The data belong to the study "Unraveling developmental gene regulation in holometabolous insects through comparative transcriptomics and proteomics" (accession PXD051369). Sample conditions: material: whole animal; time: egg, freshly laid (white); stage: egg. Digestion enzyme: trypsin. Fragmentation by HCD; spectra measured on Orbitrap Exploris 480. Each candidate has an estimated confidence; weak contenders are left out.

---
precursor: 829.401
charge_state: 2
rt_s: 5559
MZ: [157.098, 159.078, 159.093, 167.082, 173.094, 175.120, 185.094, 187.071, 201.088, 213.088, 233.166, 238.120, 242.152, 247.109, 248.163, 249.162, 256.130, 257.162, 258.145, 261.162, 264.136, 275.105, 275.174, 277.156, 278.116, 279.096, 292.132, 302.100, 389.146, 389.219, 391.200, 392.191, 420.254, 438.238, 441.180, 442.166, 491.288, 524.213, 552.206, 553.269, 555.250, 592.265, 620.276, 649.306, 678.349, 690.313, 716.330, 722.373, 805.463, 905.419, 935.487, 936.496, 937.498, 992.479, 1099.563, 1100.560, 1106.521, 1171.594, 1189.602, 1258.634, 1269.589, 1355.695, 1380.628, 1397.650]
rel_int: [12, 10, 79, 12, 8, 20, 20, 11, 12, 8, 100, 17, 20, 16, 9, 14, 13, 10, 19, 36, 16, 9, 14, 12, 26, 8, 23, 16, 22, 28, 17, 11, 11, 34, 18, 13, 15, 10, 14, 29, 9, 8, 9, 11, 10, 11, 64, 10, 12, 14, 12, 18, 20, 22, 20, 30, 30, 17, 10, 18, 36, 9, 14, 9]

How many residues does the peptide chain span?
12 residues long.

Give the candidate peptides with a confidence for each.
FLQYNYIYDYQK
Posterior probability: 99%

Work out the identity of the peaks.
y2 275.17
y3 438.24
y4 553.27
y5 716.33
y7 992.48
y8 1106.52
y9 1269.59
y10 1397.65
b2 261.16
b3 389.22
y2-H2O 257.16
y2-NH3 258.15
y10-NH3 1380.63
b5-NH3 649.31
a2 233.17
internal-NYI 391.20
internal-YNY 441.18
internal-YDY 442.17
internal-YIYD 555.25